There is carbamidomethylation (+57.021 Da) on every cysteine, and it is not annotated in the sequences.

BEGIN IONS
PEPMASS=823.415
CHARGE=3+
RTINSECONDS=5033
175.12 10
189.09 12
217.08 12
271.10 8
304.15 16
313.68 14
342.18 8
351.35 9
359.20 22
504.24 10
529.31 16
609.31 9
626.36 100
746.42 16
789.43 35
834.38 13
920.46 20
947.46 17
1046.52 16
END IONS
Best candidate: SEFYK(+42.01)HIVLSGGSTMYPGLPSR (probable)
PTMs: acetylation on K5 | Molecular formula: C112H170N28O33S | Monoisotopic mass: 2467.2206 Da | Intensity explained: 81% | Backbone bonds with an ion: 10 of 21 | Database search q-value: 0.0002 | Protein: Actin-related protein 2 (Actr2, P61161) | Order not fixed by the main ion series: S1-E2, F3-H6, L9-T14, G18-L19, P20-S21
Matched peaks: 626.36 -> y6, 789.43 -> y7, 359.20 -> y3, 920.46 -> y8, 947.46 -> b7, 529.31 -> y5, 1046.52 -> b8, 313.68 -> y6++, 834.38 -> b6, 217.08 -> b2, 189.09 -> a2, 175.12 -> y1, 342.18 -> y3-NH3

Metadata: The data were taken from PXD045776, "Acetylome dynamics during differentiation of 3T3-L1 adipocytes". Organism(s): Mus musculus. Recorded for this sample: strain: 3T3-L1; material: differentiating adipocyte cells; extract: acetyl-lysine peptide immunoaffinity enrichment. Proteins were cut into peptides with trypsin. Note that the instrument was Q Exactive HF.